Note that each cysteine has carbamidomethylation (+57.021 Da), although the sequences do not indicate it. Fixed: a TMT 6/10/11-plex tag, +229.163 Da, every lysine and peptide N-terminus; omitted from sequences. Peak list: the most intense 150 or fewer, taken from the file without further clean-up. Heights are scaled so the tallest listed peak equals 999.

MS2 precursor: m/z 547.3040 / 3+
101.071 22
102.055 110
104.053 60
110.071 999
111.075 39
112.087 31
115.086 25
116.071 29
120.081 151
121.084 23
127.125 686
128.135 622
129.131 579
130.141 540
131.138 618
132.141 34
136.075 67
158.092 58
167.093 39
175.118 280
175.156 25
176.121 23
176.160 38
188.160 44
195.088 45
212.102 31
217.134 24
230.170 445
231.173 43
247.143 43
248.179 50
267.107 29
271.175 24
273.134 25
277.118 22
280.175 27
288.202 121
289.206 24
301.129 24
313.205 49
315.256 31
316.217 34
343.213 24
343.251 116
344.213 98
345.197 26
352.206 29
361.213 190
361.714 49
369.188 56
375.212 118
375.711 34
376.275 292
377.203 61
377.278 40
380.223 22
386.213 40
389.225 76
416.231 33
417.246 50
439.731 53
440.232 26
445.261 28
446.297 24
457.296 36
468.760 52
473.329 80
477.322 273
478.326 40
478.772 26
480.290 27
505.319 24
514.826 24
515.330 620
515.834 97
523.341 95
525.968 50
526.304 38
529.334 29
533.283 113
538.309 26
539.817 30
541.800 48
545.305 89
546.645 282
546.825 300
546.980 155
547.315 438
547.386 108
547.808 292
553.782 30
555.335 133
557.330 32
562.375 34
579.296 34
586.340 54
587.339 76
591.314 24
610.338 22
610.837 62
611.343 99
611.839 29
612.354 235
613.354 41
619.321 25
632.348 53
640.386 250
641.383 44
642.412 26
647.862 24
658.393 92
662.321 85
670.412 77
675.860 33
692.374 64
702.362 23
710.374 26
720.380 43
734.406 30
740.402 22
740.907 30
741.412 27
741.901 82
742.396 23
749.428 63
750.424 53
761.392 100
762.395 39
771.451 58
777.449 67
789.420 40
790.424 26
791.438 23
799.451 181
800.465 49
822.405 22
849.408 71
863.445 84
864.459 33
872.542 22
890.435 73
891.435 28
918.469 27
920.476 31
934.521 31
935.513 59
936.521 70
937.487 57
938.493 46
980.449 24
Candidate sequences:
* M(+15.99)PLFEHYTK (99%)
PTMs: oxidation on M1
Error: +3.4 ppm
Intensity explained: 47%
Stretches of unproven order: P2-L3
What each peak is: imm. E 102.055 | imm. M 104.053 | imm. H 110.071 | imm. H isotope 111.075 | imm. F 120.081 | imm. F isotope 121.084 | reporter ion 127.125 | reporter ion 128.135 | reporter ion 129.131 | reporter ion 130.141 | reporter ion 131.138 | reporter ion isotope 132.141 | imm. Y 136.075 | intact tag 230.170 | intact tag isotope 231.173 | y1 376.275 | b1 377.203 | y1 isotope 377.278 | y4-H2O++ 380.223 | y4++ 389.225 | y2 477.322 | y2 isotope 478.326 | b3-CH4SO 523.341 | parent-CH4SO+++ 525.968 | parent-CH4SO+++ isotope 526.304 | b3 587.339 | y8++ 632.348 | y3 640.386 | y3 isotope 641.383 | b4-CH4SO 670.412 | b4 734.406 | y4 777.449 | b5-CH4SO 799.451 | b5 863.445

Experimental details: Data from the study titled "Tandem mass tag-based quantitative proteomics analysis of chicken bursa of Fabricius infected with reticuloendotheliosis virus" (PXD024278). Source organism: Gallus gallus. Experimental condition: strain: specific-pathogen-free chicken; material: bursa of Fabricius; fraction: 5. Protease used: trypsin. The fragmentation method was HCD, and the measurements were made on Q Exactive Plus.